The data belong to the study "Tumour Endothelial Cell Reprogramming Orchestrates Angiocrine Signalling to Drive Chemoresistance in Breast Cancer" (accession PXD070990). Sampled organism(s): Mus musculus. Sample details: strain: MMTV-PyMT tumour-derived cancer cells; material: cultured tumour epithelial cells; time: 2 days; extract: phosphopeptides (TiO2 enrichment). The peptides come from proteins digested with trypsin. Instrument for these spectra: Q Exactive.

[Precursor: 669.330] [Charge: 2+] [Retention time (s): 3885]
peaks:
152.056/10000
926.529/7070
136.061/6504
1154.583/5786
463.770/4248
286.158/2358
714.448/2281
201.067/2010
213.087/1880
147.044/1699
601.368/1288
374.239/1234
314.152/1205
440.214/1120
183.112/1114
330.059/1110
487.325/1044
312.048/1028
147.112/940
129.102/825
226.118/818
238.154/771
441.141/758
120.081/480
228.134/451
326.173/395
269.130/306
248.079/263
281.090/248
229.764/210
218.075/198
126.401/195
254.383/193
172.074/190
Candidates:
1. IS[Phospho]MPDLNLNLK	very high
Mods: phosphorylation on S2; Calculated mass: 1336.6462 Da; Cleavages seen: 7 of 10; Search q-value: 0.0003; Source protein: AHNAK nucleoprotein (Ahnak, E9Q616); Position in protein: 2947-2957; Precursor neutral mass: 1336.645 Da
Fragment assignments: 129.102 y1-H2O, 147.112 y1, 183.112 b2-H3PO4, 281.090 b2, 314.152 b3-H3PO4, 326.173 internal PDL, 374.239 y3, 440.214 internal PDLN, 463.770 y8++, 487.325 y4, 601.368 y5, 714.448 y6, 926.529 y8